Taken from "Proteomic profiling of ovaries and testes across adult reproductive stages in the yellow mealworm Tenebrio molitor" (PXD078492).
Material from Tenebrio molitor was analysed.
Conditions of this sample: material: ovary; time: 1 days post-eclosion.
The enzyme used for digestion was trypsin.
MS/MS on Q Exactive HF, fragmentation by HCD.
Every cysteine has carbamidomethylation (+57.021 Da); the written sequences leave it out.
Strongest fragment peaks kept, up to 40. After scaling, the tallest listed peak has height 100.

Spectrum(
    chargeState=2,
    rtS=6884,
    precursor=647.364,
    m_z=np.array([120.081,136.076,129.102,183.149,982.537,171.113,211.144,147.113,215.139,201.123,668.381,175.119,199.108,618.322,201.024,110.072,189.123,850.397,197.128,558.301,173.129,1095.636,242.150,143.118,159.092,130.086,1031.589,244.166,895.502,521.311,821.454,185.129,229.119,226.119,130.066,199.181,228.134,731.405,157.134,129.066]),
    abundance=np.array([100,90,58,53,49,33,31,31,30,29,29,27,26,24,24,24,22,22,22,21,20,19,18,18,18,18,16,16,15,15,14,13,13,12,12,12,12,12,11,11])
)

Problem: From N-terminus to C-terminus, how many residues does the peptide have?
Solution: 12 residues long.

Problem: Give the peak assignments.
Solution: y1 = 147.113, y5 = 521.311, y6 = 668.381, y8 = 895.502, y9 = 982.537, y10 = 1095.636, b2 = 199.108, y1-H2O = 129.102, y1-NH3 = 130.086, a2 = 171.113, imm F = 120.081

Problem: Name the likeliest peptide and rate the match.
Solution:
1. TPISNIFGGFLK (0.99)

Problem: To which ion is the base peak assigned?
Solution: The peak at m/z 120.081 is the ion imm F, which here means the immonium ion of phenylalanine.

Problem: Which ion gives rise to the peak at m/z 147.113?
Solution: m/z 147.113 is y1: the last residue (K), charge 1+.

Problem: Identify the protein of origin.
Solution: Fatty acyl-CoA reductase (GEV33_009174, A0A8J6HG85), residues 491 to 502.

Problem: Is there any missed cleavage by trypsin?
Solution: No site was missed.